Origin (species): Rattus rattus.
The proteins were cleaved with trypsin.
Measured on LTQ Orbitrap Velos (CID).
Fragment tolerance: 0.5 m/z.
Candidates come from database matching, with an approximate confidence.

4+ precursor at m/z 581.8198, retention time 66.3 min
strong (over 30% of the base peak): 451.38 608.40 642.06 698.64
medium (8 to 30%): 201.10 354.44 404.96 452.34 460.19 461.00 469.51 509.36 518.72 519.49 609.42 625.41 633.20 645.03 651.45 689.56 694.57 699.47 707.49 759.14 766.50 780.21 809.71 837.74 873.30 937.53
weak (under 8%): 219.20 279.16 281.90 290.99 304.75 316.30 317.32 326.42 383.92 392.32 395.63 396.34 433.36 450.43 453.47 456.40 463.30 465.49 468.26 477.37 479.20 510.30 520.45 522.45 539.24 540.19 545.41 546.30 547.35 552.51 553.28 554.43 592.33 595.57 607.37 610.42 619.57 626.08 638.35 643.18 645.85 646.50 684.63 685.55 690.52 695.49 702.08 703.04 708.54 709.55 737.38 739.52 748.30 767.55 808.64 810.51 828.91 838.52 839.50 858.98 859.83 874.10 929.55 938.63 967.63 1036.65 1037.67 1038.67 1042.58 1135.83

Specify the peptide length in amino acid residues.
Length: 15 residues.

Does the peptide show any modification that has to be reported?
Yes. Reportable: an iTRAQ 8-plex tag on the N-terminus, oxidation on M9 and an iTRAQ 8-plex tag on K15.

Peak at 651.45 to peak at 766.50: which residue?
Subtraction gives 115.05, which matches the residue mass of aspartate (D) (115.03).

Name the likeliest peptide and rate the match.
(itraq8)-FGVVTEVVM(ox)IYDAEK(itraq8), probability 99%

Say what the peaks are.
{"b4 2+": 354.44, "b5 2+": 404.96, "y1-H2O": 433.36, "y1": 451.38, "b6 2+": 469.51, "b2": 509.36, "b2 13C": 510.30, "b7 2+": 518.72, "b3": 608.40, "b3 13C": 609.42, "b9 2+": 642.06, "y8 2+": 645.03, "y3": 651.45, "b10-H2O 2+ or b4-H2O": 689.56, "y9 2+": 694.57, "b10 2+": 698.64, "b4": 707.49, "b4 13C": 708.54, "y10 2+": 759.14, "y4": 766.50, "y4 13C": 767.55, "b11 2+": 780.21, "y11 2+": 809.71, "b12 2+": 837.74, "y12 2+": 858.98, "b13 2+": 873.30, "y5": 929.55, "b6 or b14 2+": 937.53, "b7": 1036.65, "b7 13C": 1037.67, "y6": 1042.58}

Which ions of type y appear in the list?
y1, y3, y4, y5, y6, y8, y9, y10, y11 and y12.